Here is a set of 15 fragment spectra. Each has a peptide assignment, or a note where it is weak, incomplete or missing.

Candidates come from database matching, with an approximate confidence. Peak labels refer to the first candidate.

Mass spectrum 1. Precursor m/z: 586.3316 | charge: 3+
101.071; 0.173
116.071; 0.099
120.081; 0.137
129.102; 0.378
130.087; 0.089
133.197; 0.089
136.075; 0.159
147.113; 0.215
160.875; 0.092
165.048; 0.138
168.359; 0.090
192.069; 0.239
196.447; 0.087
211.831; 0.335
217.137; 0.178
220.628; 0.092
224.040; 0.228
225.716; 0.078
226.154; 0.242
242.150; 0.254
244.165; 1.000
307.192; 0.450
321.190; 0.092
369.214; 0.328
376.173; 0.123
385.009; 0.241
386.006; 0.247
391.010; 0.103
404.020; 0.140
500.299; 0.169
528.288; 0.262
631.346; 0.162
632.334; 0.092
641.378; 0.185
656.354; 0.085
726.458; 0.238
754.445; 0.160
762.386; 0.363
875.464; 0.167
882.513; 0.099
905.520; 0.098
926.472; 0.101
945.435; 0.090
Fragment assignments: 147.11 [y1 +K]; 244.17 [y2 +P]; 500.30 [y4 +IE(me)]; 631.35 [y5 +M]; 762.39 [y6 +M]; 875.46 [y7 +L]; 528.29 [b4]; 641.38 [b5 +I]; 321.19 [b5^2]; 754.45 [b6 +L]; 882.51 [b7 +Q]; 129.10 [y1-H2O]; 130.09 [y1-NH3]; 226.15 [y2-H2O]; 369.21 [y3-H2O]; 726.46 [a6]; 376.17 [internal LMM]; 101.07 [Imm-Q]
First choice: KRNEILQLMMIE(me)PK
Chance of being right: 0.90
Runners-up: nothing close
Intensity explained: 53%

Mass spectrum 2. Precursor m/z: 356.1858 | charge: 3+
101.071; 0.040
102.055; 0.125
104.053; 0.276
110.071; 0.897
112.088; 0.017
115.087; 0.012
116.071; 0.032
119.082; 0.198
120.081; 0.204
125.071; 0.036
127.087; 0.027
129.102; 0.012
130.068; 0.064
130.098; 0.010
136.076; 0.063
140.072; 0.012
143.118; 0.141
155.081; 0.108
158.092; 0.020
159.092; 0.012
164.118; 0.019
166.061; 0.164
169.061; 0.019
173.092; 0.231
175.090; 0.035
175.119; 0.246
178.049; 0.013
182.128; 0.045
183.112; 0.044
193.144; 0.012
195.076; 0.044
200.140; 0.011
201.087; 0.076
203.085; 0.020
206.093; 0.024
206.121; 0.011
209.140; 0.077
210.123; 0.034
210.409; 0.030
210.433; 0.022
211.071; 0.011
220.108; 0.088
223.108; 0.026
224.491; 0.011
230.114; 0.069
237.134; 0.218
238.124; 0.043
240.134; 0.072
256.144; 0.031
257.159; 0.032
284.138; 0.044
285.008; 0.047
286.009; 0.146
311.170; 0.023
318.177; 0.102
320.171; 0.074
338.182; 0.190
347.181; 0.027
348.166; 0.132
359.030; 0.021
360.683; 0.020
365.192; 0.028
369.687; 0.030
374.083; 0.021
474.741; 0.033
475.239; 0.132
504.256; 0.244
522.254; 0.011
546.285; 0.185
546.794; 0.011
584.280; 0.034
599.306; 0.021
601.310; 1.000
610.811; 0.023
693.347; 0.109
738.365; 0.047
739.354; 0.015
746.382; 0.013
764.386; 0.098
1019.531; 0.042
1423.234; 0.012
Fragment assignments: 175.12 [y1 +R]; 318.18 [y2 +E(me)]; 504.26 [y3 +W]; 601.31 [y4 +P]; 738.37 [y5 +H]; 369.69 [y5^2]; 230.11 [b2 +TQ]; 158.09 [y1-NH3]; 584.28 [y4-NH3]; 360.68 [y5-H2O^2]; 474.74 [y7-NH3^2]; 311.17 [b3-H2O]; 365.19 [internal QVH]; 101.07 [Imm-Q]; 110.07 [Imm-H]; 112.09 [Imm-R-NH3]; 159.09 [Imm-W]
First choice: TQVHPWE(me)R
Chance of being right: 0.90
Runners-up: nothing close
Intensity explained: 41%

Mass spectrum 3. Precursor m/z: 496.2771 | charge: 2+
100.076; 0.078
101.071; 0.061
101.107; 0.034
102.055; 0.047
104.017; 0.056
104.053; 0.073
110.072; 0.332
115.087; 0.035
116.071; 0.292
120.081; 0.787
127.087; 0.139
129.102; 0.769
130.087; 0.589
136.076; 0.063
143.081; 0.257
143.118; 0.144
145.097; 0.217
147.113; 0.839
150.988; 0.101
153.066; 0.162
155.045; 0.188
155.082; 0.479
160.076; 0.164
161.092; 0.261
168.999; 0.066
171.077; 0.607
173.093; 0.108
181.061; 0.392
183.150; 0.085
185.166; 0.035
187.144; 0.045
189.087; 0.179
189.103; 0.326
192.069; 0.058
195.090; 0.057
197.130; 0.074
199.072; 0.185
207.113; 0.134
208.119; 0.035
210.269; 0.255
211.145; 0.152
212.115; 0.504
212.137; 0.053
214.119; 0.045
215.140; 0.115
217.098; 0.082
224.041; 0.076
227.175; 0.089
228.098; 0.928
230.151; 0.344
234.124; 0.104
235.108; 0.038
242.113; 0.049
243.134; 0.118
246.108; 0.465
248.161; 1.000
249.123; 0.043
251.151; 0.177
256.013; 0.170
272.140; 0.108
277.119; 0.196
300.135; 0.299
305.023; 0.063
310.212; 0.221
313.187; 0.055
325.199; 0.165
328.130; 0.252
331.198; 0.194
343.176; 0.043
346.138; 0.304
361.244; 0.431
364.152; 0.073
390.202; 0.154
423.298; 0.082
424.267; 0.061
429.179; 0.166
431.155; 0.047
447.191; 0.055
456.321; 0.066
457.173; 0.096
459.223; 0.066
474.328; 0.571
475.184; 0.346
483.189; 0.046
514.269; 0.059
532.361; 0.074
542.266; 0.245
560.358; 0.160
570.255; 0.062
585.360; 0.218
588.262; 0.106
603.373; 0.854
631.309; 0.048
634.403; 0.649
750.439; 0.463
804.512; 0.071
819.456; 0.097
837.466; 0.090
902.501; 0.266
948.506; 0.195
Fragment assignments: 147.11 [y1 +K]; 248.16 [y2 +T]; 361.24 [y3 +L]; 474.33 [y4 +L]; 603.37 [y5 +E]; 750.44 [y6 +F]; 837.47 [y7 +S]; 155.08 [b2 +AT(-h2o)]; 242.11 [b3 +S]; 631.31 [b6 +FEL]; 129.10 [y1-H2O]; 130.09 [y1-NH3]; 230.15 [y2-H2O]; 456.32 [y4-H2O]; 585.36 [y5-H2O]; 819.46 [y7-H2O]; 902.50 [y8-H2O]; 127.09 [a2]; 214.12 [a3]; 346.14 [internal SFE-H2O]; 364.15 [internal SFE]; 390.20 [internal FEL]; 447.19 [internal T(-h2o)SFE]; 101.11 [Imm-K]; 102.06 [Imm-E]; 120.08 [Imm-F]
First choice: AT(-h2o)SFELLTK
Chance of being right: 0.50
Runners-up: ATS(-h2o)FELLTK 0.35
Positional isomers that this scan does not fully resolve.

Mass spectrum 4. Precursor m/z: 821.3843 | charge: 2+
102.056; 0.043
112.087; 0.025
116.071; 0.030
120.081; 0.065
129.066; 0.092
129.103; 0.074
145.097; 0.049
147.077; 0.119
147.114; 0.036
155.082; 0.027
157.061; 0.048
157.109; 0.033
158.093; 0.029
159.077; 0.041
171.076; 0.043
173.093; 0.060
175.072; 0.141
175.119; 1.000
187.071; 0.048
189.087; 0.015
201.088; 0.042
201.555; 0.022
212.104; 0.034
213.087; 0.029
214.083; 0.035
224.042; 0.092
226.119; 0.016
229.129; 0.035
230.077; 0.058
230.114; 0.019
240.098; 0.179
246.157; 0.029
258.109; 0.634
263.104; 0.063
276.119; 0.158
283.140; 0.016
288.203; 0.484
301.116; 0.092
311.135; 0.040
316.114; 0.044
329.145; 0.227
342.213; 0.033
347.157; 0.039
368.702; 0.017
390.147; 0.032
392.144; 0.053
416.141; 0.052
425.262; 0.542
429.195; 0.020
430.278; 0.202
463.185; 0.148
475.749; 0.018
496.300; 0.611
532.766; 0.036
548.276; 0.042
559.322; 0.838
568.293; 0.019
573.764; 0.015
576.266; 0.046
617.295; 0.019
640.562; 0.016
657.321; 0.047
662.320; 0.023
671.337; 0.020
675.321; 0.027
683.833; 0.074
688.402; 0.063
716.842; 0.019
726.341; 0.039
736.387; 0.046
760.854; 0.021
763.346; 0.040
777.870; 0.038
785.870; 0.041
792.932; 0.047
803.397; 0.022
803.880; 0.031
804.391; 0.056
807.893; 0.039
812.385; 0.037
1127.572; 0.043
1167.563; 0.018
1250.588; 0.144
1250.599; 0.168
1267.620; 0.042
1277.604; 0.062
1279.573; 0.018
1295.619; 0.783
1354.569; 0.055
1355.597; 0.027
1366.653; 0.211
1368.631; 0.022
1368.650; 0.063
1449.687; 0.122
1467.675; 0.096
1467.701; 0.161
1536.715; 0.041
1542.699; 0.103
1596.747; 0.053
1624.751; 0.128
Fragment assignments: 175.12 [y1 +R]; 288.20 [y2 +I]; 425.26 [y3 +H]; 496.30 [y4 +A]; 1295.62 [y11]; 1366.65 [y12 +A]; 683.83 [y12^2]; 1467.70 [y13 +T]; 777.87 [y14^2 +S]; 175.07 [b2 +SS]; 276.12 [b3 +T]; 347.16 [b4 +A]; 1354.57 [b13]; 157.11 [y1-H2O]; 158.09 [y1-NH3]; 1277.60 [y11-H2O]; 675.32 [y12-NH3^2]; 1449.69 [y13-H2O]; 1536.72 [y14-H2O]; 157.06 [b2-H2O]; 258.11 [b3-H2O]; 329.15 [b4-H2O]; 147.08 [a2]; 812.39 [p-H2O^2]; 145.10 [internal TA-CO]; 155.08 [internal TA-H2O]; 159.08 [internal DA-CO]; 171.08 [internal ST-H2O]; 173.09 [internal TA]; 187.07 [internal DA]; 189.09 [internal ST]; 112.09 [Imm-R-NH3]
First choice: SSTAKDAN[-17.0265]DVC[+71.0371]AHIR
Chance of being right: 0.35
Runners-up: anything else 0.65

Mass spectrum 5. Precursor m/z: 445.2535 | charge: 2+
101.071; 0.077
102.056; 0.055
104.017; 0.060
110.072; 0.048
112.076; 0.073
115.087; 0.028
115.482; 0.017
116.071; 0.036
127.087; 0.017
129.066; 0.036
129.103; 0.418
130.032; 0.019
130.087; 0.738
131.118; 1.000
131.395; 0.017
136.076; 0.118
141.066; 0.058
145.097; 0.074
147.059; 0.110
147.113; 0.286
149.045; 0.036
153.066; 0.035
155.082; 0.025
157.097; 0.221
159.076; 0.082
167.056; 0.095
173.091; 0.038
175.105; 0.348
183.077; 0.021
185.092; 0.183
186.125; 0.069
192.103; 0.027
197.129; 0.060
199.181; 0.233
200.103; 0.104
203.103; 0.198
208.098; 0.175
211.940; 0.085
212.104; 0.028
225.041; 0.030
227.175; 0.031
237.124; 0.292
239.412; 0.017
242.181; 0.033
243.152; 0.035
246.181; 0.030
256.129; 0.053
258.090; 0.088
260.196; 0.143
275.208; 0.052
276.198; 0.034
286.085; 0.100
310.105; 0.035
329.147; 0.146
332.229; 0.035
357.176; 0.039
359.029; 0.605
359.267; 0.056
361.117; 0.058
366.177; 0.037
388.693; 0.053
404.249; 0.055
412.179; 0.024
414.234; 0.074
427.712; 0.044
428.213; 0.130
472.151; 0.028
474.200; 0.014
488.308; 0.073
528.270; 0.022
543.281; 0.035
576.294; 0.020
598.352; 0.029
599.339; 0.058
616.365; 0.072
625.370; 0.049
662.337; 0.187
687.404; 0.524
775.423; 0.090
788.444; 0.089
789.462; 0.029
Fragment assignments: 147.11 [y1 +K]; 260.20 [y2 +L]; 359.27 [y3 +V]; 488.31 [y4 +Q(deam)]; 616.37 [y5 +Q]; 687.40 [y6 +A]; 788.44 [y7 +T]; 203.10 [b2 +TT]; 129.10 [y1-H2O]; 130.09 [y1-NH3]; 599.34 [y5-NH3]; 185.09 [b2-H2O]; 256.13 [b3-H2O]; 175.11 [a2]; 329.15 [internal AQQ(deam)]; 357.18 [internal QQ(deam)V]; 428.21 [internal AQQ(deam)V]; 101.07 [Imm-Q]
First choice: TTAQQ(deam)VLK
Chance of being right: 0.98
Runners-up: nothing close
Intensity explained: 40%

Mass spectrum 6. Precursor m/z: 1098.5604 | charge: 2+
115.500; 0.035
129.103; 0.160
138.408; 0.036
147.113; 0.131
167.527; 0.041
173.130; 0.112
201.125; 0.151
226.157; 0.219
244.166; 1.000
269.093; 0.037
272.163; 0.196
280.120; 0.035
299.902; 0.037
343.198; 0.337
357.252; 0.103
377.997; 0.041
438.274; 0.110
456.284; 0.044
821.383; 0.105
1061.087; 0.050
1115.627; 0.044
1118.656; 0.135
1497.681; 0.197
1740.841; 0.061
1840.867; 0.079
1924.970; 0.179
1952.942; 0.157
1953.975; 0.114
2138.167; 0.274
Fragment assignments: 147.11 [y1 +K]; 244.17 [y2 +P]; 357.25 [y3 +I]; 1740.84 [y15]; 1924.97 [y17 +AI]; 201.13 [b2 +TV]; 272.16 [b3 +A]; 343.20 [b4 +A]; 456.28 [b5 +I]; 1497.68 [b13]; 1952.94 [b18]; 129.10 [y1-H2O]; 226.16 [y2-H2O]; 438.27 [b5-H2O]; 173.13 [a2]
First choice: TVAAILENYQQEDGSVVIPK + a sodium ion in place of a proton (+21.982 Da) (site open)
Chance of being right: 0.40
Runners-up: anything else 0.60

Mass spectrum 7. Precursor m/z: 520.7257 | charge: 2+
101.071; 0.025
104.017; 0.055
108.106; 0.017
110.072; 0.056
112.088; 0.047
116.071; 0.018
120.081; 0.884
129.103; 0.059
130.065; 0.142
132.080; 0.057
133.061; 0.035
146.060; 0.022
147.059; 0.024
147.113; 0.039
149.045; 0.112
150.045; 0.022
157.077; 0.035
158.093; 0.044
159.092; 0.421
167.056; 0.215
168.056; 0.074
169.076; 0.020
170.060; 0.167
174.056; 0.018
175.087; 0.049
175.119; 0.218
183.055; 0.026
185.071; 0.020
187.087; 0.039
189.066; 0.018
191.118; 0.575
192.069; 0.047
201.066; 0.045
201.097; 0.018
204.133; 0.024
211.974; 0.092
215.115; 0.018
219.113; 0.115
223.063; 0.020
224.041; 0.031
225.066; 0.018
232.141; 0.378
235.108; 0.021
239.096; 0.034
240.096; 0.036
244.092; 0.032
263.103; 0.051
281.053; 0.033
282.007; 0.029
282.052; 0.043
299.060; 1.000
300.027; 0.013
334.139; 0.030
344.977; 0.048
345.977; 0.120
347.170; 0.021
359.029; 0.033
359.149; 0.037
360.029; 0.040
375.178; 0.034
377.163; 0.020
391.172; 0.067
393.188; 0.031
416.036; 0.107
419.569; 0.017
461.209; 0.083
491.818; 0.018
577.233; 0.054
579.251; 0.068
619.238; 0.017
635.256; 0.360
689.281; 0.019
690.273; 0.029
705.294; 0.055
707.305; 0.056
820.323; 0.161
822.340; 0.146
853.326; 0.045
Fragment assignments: 175.12 [y1 +R]; 393.19 [y2 +W(diox)]; 579.25 [y4 +GE]; 707.31 [y5 +Q]; 822.34 [y6 +D]; 219.11 [b2 +AF]; 334.14 [b3 +D]; 158.09 [y1-NH3]; 375.18 [y2-H2O]; 690.27 [y5-NH3]; 191.12 [a2]; 101.07 [Imm-Q]; 112.09 [Imm-R-NH3]; 120.08 [Imm-F]; 159.09 [Imm-W]
First choice: AFDQGEW(diox)R
Chance of being right: 0.55
Runners-up: anything else 0.45

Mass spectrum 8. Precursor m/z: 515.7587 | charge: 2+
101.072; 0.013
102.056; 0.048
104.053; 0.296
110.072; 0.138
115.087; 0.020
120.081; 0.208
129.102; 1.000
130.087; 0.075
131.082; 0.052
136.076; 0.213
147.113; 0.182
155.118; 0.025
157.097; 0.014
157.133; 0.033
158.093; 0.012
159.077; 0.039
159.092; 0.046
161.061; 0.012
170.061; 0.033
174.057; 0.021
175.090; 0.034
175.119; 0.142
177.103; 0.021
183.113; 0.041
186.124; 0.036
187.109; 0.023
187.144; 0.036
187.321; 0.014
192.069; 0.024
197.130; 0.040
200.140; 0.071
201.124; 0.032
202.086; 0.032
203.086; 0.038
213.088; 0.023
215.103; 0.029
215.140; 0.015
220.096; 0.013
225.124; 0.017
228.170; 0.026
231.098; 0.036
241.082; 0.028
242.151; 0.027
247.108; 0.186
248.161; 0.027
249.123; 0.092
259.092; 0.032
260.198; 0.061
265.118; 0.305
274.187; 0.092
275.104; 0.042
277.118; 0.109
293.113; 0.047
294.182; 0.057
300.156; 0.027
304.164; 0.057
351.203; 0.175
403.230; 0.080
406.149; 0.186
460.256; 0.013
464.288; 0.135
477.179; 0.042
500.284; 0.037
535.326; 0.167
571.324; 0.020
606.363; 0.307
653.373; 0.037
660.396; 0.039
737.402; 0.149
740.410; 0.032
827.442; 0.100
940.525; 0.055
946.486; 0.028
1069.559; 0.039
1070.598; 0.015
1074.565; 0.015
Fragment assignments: 147.11 [y1 +K]; 294.18 [y2 +F]; 351.20 [y3 +G]; 464.29 [y4 +L]; 535.33 [y5 +A]; 606.36 [y6 +A]; 737.40 [y7 +M]; 293.11 [b2 +EY]; 129.10 [y1-H2O]; 130.09 [y1-NH3]; 275.10 [b2-H2O]; 406.15 [b3-H2O]; 477.18 [b4-H2O]; 102.06 [a1]; 265.12 [a2]; 175.09 [internal MA-CO]; 203.09 [internal MA]; 242.15 [internal ALG]; 104.05 [Imm-M]; 120.08 [Imm-F]; 136.08 [Imm-Y]
First choice: EYMAALGFK with an M+1 precursor
Chance of being right: 0.99
Runners-up: nothing close
Intensity explained: 61%

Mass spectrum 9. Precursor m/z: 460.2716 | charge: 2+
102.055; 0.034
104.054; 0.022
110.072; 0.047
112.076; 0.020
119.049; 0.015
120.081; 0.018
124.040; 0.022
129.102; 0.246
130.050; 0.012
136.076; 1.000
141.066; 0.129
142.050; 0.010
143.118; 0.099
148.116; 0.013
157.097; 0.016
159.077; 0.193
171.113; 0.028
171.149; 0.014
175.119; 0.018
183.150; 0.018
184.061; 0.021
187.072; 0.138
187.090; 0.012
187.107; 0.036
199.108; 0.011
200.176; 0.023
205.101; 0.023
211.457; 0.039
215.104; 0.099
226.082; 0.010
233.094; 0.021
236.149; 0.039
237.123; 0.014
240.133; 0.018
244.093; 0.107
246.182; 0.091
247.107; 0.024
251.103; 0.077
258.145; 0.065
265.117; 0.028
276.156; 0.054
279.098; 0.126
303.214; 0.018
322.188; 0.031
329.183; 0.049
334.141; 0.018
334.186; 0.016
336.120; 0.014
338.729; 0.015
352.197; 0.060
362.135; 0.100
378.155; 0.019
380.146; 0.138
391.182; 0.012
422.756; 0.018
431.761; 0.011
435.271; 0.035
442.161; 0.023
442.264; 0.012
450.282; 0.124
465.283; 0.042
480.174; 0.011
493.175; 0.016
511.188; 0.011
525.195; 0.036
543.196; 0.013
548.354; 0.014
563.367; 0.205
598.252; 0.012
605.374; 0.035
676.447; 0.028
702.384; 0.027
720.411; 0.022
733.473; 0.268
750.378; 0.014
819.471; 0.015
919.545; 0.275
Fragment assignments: 303.21 [y2 +RK]; 450.28 [y3 +F]; 563.37 [y4 +L]; 676.45 [y5 +L]; 338.73 [y5^2]; 733.47 [y6 +G]; 431.76 [y7^2 +E]; 187.07 [b2 +GE]; 244.09 [b3 +G]; 129.10 [y1-H2O]; 422.76 [y7-H2O^2]; 226.08 [b3-H2O]; 159.08 [a2]; 102.06 [Imm-E]; 120.08 [Imm-F]
First choice: GEGLLFRK
Chance of being right: 0.90
Runners-up: nothing close
Intensity explained: 30%

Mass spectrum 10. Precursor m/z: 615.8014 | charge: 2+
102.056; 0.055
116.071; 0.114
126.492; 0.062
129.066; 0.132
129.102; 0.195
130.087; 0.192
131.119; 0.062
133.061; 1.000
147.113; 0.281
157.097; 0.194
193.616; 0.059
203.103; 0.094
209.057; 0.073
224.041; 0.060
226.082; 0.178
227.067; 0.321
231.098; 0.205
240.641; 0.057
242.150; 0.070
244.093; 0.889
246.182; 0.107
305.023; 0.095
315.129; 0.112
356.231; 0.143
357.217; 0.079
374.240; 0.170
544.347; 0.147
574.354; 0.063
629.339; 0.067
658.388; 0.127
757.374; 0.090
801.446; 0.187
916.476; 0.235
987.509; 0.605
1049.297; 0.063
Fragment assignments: 147.11 [y1 +K]; 246.18 [y2 +V]; 374.24 [y3 +Q]; 544.35 [y5 +GI]; 658.39 [y6 +N]; 801.45 [y7 +E(me)]; 916.48 [y8 +D]; 987.51 [y9 +A]; 244.09 [b2 +DQ]; 315.13 [b3 +A]; 129.10 [y1-H2O]; 130.09 [y1-NH3]; 356.23 [y3-H2O]; 357.22 [y3-NH3]; 226.08 [b2-H2O]; 227.07 [b2-NH3]; 242.15 [internal IQ]
First choice: DQADE(me)NGIQVK
Chance of being right: 0.90
Runners-up: nothing close
Intensity explained: 61%

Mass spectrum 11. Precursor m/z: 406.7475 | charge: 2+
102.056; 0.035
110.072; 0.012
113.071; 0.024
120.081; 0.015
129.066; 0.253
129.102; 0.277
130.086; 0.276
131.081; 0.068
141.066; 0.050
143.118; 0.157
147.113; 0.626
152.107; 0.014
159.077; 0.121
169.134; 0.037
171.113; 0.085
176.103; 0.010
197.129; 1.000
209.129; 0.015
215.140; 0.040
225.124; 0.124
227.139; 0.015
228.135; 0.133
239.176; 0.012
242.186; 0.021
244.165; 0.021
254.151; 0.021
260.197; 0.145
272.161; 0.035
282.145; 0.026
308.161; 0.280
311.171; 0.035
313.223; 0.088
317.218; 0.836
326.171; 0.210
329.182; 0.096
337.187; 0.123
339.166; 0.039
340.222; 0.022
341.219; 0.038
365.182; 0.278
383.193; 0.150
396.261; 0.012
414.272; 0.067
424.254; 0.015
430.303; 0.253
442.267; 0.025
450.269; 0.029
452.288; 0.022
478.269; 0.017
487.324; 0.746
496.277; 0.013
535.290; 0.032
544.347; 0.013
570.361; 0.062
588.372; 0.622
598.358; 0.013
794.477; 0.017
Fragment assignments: 147.11 [y1 +K]; 260.20 [y2 +L]; 317.22 [y3 +G]; 430.30 [y4 +L]; 487.32 [y5 +G]; 244.17 [y5^2]; 588.37 [y6 +T]; 225.12 [b2 +E(-h2o)I]; 326.17 [b3 +T]; 383.19 [b4 +G]; 496.28 [b5 +L]; 129.10 [y1-H2O]; 130.09 [y1-NH3]; 242.19 [y2-H2O]; 570.36 [y6-H2O]; 308.16 [b3-H2O]; 365.18 [b4-H2O]; 478.27 [b5-H2O]; 535.29 [b6-H2O]; 197.13 [a2]; 131.08 [internal TG-CO]; 141.07 [internal TG-H2O]; 143.12 [internal GL-CO]; 159.08 [internal TG]; 171.11 [internal GL]; 215.14 [internal IT]; 228.14 [internal GLG]; 254.15 [internal ITG-H2O]; 272.16 [internal ITG]; 329.18 [internal TGLG]; 341.22 [internal GLGL]
First choice: E(-h2o)ITGLGLK
Chance of being right: 0.85
Runners-up: anything else 0.15
Intensity explained: 87%

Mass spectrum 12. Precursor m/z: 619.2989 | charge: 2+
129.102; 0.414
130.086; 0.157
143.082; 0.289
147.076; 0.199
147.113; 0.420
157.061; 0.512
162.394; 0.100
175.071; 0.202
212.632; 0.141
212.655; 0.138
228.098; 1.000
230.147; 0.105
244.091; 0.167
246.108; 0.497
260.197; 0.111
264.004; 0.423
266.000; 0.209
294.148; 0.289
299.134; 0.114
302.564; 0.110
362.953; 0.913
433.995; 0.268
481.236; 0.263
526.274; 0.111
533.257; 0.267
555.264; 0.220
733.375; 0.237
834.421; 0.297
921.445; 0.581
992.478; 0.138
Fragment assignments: nothing assigned
First choice: unidentified

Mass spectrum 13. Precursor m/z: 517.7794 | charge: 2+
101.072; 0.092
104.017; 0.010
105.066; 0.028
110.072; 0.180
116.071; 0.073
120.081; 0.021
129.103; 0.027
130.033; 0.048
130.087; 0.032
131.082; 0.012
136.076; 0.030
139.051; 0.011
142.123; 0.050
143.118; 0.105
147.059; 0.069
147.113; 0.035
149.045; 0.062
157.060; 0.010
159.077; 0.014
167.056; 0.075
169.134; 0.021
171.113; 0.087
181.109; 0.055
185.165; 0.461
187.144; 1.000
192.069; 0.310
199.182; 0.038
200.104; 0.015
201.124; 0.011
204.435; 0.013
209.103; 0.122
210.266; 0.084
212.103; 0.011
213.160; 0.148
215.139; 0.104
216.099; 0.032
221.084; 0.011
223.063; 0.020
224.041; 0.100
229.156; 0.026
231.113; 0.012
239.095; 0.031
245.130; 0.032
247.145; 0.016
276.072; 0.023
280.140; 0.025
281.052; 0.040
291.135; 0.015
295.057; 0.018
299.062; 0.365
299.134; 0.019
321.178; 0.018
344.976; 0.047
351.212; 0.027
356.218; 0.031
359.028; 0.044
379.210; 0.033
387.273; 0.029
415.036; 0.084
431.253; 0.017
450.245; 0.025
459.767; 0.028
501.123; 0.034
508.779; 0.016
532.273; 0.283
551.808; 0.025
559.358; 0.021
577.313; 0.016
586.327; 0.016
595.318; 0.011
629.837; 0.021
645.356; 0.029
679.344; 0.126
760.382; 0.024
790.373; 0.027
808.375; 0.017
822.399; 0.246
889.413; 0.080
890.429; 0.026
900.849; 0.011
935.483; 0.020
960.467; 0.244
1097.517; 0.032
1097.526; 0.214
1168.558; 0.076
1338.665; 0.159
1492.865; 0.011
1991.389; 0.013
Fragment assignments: 147.11 [y1 +K]; 321.18 [y3 +SS]; 532.27 [y5 +PN]; 679.34 [y6 +F]; 822.40 [y7 +E(me)]; 935.48 [y8 +I]; 213.16 [b2 +VI]; 356.22 [b3 +E(me)]; 129.10 [y1-H2O]; 130.09 [y1-NH3]; 185.17 [a2]; 508.78 [p-H2O^2]; 299.13 [internal PNS]; 120.08 [Imm-F]
First choice: VIE(me)FPNSSK
Chance of being right: 0.90
Runners-up: nothing close
Intensity explained: 23%

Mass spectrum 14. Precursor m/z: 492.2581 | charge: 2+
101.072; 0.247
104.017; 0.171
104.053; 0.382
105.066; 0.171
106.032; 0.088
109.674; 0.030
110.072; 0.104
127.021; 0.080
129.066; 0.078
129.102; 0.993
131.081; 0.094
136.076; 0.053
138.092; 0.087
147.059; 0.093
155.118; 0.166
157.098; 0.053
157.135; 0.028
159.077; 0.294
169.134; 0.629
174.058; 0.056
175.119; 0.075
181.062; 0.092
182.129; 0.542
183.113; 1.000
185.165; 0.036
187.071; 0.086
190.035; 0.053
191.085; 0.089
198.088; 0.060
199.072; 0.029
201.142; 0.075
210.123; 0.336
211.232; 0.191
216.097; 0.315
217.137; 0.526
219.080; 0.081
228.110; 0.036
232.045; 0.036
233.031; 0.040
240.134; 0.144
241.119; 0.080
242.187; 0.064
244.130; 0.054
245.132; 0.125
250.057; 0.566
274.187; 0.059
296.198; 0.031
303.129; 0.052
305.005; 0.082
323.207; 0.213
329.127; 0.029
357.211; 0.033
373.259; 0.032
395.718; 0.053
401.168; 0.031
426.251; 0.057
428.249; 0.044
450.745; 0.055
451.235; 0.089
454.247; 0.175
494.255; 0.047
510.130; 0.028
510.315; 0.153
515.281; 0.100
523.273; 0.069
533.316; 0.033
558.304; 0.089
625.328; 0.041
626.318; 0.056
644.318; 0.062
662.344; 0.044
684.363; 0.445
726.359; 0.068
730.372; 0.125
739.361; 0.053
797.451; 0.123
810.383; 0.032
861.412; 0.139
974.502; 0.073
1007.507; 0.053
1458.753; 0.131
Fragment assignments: 175.12 [y1 +R]; 274.19 [y2 +V]; 373.26 [y3 +V]; 510.32 [y4 +H]; 684.36 [y5 +C[+71.0371]]; 797.45 [y6 +I]; 187.07 [b2 +DA]; 159.08 [a2]; 110.07 [Imm-H]
First choice: DAIC[+71.0371]HVVR
Chance of being right: 0.85
Runners-up: anything else 0.15

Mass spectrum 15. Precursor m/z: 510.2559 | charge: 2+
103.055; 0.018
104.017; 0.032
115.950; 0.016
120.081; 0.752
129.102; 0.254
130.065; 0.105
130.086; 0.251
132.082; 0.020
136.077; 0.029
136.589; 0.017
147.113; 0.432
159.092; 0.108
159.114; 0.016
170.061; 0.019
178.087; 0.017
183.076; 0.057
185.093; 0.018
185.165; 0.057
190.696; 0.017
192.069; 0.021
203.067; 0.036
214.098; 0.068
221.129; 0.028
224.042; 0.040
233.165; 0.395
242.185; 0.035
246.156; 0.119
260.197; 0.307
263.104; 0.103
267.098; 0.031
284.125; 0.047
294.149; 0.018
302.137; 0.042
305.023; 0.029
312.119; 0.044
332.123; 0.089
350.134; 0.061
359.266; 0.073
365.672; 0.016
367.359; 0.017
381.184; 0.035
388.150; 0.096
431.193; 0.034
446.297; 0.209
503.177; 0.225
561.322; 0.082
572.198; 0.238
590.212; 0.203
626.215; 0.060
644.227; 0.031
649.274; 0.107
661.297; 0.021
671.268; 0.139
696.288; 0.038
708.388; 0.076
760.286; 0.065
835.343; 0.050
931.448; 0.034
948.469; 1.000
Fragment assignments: 147.11 [y1 +K]; 260.20 [y2 +I]; 359.27 [y3 +V]; 446.30 [y4 +S]; 561.32 [y5 +D]; 708.39 [y6 +F]; 948.47 [y8 +Q(-nh3)E]; 183.08 [b2 +AQ(-nh3)]; 312.12 [b3 +E]; 129.10 [y1-H2O]; 130.09 [y1-NH3]; 242.19 [y2-H2O]; 931.45 [y8-NH3]; 644.23 [b6-NH3]; 284.13 [a3]; 203.07 [internal DS]; 263.10 [internal FD]; 302.14 [internal DSV]; 332.12 [internal FDS-H2O]; 350.13 [internal FDS]; 388.15 [internal Q(-nh3)EF]; 503.18 [internal Q(-nh3)EFD]; 120.08 [Imm-F]
First choice: AQ(-nh3)EFDSVIK
Chance of being right: 0.70
Runners-up: anything else 0.30

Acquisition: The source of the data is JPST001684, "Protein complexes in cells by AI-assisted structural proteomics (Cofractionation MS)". organism=Bacillus subtilis subsp. subtilis str. 168. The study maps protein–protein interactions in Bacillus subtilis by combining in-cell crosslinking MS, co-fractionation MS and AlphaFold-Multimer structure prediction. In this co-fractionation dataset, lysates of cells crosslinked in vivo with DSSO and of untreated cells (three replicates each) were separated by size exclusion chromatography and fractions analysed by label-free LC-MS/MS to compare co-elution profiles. The peptides come from proteins digested with trypsin. Data acquired on Q Exactive.